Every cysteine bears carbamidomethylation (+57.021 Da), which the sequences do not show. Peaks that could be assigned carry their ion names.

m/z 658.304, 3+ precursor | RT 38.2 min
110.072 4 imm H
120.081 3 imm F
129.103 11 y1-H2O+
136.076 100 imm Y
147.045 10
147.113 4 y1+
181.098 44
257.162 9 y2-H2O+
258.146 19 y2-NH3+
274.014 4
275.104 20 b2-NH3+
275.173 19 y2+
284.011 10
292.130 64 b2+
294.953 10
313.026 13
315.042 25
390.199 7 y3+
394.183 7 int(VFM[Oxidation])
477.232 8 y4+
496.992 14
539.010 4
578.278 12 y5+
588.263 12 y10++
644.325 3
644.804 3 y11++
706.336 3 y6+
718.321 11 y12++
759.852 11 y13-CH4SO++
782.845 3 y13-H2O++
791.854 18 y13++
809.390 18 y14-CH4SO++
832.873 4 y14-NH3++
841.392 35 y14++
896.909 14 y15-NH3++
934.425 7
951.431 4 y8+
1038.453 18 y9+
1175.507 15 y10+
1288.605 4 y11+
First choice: YQVFM[Oxidation]LHSNMQTSDQK (confidence 0.99)
Modified residues: oxidation on M5
Elemental formula: C84H129N23O28S2
Calculated monoisotopic mass: 1971.8819 Da
Matched intensity: 76%
Protein's organism: Homo sapiens
Measured neutral mass: 1971.890 Da

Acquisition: In terms of species, the sample is from Homo sapiens. Proteins were subjected to digestion with trypsin. Fragmentation = HCD.